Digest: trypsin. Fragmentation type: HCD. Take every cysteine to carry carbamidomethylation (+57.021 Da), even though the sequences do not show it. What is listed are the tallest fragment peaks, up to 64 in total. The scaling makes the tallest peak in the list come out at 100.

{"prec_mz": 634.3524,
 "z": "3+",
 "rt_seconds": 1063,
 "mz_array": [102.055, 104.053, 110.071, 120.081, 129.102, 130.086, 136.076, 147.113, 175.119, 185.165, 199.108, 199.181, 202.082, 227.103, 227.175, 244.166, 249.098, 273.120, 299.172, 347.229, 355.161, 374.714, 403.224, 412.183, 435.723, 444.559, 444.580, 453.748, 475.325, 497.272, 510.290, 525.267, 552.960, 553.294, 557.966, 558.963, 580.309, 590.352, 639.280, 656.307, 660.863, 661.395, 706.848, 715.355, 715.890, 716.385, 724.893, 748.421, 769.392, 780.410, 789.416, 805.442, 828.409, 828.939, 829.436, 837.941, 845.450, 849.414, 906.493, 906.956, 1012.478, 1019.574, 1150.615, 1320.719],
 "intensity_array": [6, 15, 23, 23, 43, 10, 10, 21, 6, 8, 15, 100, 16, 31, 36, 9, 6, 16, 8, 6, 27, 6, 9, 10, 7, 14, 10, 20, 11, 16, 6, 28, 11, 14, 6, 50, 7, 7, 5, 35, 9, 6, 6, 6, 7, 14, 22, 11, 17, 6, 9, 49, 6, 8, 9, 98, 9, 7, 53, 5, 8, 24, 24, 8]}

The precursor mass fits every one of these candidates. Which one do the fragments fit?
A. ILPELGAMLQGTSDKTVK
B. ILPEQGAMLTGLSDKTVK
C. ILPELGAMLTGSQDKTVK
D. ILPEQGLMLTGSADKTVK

ILPEQGLMLTGSADKTVK, listed as D. A count of matched b and y ions gives 8 for A, 10 for B, 10 for C and 20 for D.

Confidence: confident, 99%
Annotation:
- 102.06: imm(E)
- 104.05: imm(M)
- 129.10: y1-H2O
- 130.09: y1-NH3
- 147.11: y1
- 199.11: PE-CO internal
- 199.18: a2
- 227.10: PE internal
- 227.18: b2
- 299.17: QGL internal
- 347.23: y3
- 355.16: PEQ internal
- 374.71: y7^2
- 403.22: y8^2
- 412.18: PEQG internal
- 453.75: y9^2
- 475.33: y4
- 510.29: y10^2
- 525.27: PEQGL internal
- 558.96: y16^3
- 590.35: y5
- 656.31: PEQGLM internal
- 660.86: y13^2
- 661.40: y6
- 715.89: y14-H2O^2
- 716.39: y14-NH3^2
- 724.89: y14^2
- 748.42: y7
- 780.41: y15-H2O^2
- 789.42: y15^2
- 805.44: y8
- 828.94: y16-H2O^2
- 829.44: y16-H2O^2 13C
- 837.94: y16^2
- 906.49: y9
- 1019.57: y10
- 1150.62: y11
- 1320.72: y13